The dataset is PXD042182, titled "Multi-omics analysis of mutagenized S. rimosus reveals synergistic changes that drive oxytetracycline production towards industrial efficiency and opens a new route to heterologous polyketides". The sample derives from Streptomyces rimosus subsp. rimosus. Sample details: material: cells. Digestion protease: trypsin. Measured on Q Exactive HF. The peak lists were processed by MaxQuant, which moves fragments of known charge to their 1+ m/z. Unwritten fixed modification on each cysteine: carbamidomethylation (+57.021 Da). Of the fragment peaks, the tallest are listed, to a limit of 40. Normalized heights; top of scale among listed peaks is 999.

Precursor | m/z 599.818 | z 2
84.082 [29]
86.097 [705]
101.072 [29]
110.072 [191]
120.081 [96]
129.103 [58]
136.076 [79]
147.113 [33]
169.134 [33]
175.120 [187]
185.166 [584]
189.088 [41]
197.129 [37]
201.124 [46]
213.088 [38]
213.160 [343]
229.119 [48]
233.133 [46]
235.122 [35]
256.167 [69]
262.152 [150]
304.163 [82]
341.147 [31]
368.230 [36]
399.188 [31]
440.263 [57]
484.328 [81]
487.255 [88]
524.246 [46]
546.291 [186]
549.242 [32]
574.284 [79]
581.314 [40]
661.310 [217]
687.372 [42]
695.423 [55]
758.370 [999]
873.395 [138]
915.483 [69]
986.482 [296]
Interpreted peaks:
175.12: y(1) +R
304.16: y(2) +E
546.29: y(4) +LE
758.37: y(6) +PD
873.40: y(7) +D
986.48: y(8) +L
213.16: b(2) +VI
185.17: a(2)
201.12: internal LD-28
213.09: internal DP
229.12: internal LD
86.10: Imm-L/I
Proposed peptides:
#1 VILDPDLEER, near certain
Modifications: none; Chemical formula: C52H87N13O19; Calculated monoisotopic mass: 1197.6241 Da; Share of listed intensity explained: 67%; Cleavages seen: 6 of 9; Protein's organism: Streptomyces rimosus; Neutral mass: 1197.621 Da; Order taken from the database: V1-I2, P5-D6, L7-E8